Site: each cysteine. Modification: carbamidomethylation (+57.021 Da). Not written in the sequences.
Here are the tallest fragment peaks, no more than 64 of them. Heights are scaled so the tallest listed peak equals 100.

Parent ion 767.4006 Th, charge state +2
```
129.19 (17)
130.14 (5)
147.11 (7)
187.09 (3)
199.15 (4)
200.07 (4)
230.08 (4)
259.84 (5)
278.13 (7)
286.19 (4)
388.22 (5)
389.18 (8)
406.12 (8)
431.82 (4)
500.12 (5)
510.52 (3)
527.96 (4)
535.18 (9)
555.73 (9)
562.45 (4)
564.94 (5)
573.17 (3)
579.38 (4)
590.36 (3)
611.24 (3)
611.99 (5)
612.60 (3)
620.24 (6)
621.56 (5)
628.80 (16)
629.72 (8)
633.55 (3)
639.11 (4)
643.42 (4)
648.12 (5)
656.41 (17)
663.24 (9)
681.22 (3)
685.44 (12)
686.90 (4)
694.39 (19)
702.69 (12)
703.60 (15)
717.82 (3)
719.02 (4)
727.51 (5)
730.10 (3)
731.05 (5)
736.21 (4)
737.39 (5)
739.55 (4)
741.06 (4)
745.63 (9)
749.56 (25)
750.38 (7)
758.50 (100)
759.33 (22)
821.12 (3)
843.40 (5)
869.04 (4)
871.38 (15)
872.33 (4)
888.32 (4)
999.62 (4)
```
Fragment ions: y1 at 147.11; y2 at 278.13; y3 at 406.12; y4 at 535.18; y5 at 663.24; b2 at 286.19; b7 at 871.38; b8 at 999.62; b10^2 at 628.80; y1-H2O at 129.19; y3-H2O at 388.22; b5-H2O at 611.24; b11-H2O^2 at 685.44; a7 at 843.40; precursor-H2O^2 at 758.50; b7+i at 872.33
Sequences that fit:
1. ERLTEELKEQMK - 99%
Mass error: -0.1 ppm | Share of listed intensity explained: 43% | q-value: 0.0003 | Source protein: Structural maintenance of chromosomes protein 1A (Smc1a, Q9CU62) | Residues: 679-690

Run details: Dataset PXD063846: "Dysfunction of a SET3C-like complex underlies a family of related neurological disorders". Origin (species): Mus musculus. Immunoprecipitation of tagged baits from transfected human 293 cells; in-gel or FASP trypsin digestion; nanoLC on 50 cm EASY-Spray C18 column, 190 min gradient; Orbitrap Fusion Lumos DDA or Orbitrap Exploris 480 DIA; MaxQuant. Recorded for this sample: material: cells; treatment: bait: wild-type EGFP-ANKRD11. The protein sample was treated with trypsin for digestion. Precursors were fragmented using HCD. Expect fragment mass errors of up to 0.5 m/z.